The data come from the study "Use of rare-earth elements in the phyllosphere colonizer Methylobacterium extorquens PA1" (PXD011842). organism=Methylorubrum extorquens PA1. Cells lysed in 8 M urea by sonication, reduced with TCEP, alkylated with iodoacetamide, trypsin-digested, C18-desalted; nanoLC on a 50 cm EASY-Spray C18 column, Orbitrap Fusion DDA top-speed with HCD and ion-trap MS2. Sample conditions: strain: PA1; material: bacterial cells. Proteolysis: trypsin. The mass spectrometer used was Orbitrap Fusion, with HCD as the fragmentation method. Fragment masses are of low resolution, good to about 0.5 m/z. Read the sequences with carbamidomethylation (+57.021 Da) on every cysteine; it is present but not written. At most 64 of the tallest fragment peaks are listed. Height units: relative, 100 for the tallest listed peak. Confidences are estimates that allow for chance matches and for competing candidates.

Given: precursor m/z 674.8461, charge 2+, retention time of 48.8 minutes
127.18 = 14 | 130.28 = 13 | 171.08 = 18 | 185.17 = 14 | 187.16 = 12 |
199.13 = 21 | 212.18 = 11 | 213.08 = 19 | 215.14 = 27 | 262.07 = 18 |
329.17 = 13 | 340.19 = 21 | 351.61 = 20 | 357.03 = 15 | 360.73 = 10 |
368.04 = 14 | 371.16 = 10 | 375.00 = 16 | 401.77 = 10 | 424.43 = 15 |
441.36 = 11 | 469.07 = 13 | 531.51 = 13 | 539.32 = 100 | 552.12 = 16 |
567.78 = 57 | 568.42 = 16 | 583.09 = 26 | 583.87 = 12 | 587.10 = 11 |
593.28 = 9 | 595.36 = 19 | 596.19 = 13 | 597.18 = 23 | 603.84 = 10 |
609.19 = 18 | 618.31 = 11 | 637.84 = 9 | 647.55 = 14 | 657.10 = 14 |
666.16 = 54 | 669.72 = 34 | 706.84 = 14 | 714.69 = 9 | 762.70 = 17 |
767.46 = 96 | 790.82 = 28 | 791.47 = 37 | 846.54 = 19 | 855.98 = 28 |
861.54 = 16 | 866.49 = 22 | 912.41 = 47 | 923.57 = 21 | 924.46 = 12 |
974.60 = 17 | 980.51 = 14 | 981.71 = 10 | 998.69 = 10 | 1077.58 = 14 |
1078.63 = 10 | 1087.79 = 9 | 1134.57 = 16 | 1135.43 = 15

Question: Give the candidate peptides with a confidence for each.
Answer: ITGPGGVTASARFD
Reliability: confident, 99%

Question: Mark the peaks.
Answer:
- a2, 187.16
- b2, 215.14
- y11(2+), 539.32
- y12(2+), 567.78
- y5, 595.36
- y13(2+), 618.31
- p-H2O(2+), 666.16
- y7, 767.46
- y8, 866.49
- b11, 912.41
- y9, 923.57
- y9 isotope, 924.46
- y10, 980.51
- y10 isotope, 981.71
- y11, 1077.58
- y11 isotope, 1078.63
- y12, 1134.57

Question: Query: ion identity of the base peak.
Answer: The signal at m/z 539.32 is annotated y11(2+): the last 11 residues (PGGVTASARFD), charge 2+.

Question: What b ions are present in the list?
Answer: b2 and b11.

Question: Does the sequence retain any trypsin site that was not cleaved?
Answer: Total missed: 1 (after R12).

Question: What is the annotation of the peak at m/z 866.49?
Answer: The signal at m/z 866.49 corresponds to y8, namely the last 8 residues (VTASARFD), charge 1+.